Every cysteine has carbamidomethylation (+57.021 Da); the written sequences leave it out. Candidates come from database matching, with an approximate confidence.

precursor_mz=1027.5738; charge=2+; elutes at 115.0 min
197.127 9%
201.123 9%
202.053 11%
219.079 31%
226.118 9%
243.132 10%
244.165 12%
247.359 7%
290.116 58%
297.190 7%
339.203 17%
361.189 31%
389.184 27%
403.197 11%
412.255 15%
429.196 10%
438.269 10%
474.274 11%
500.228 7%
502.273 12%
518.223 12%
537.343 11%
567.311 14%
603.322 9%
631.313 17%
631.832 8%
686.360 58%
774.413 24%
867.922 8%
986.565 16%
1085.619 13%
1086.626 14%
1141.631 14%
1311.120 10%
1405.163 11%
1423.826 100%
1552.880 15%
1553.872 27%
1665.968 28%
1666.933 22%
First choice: AM[Oxidation]AVLEPLQVVITNFPAPK
Estimated confidence: confident, 99%
Also possible: none
Modifications: oxidation on M2; Molecular formula: C95H156N22O26S; Share of listed intensity explained: 66%; Bond coverage: 9 of 18; Protein: Glutamine--tRNA ligase (Qars1, Q8BML9); Order not shown by the fragments: A1-M2, P7-V10, V11-I12, T13-F15, P16-A17, P18-K19
Peaks accounted for:
mz,ion
244.165,y2
412.255,y4
774.413,y7
986.565,y9
1423.826,y13
1552.880,y14
1665.968,y15
219.079,b2
290.116,b3
389.184,b4
502.273,b5
631.313,b6
297.190,y3-H2O
226.118,b3-CH4SO
438.269,b5-CH4SO
567.311,b6-CH4SO
361.189,a4
474.274,a5
243.132,int. LE
339.203,int. PLQ
1553.872,y14 isotope

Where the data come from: The analysed material came from Mus musculus. Peptides were generated by digestion with trypsin. Fragment spectra were generated by HCD and measured on Q Exactive.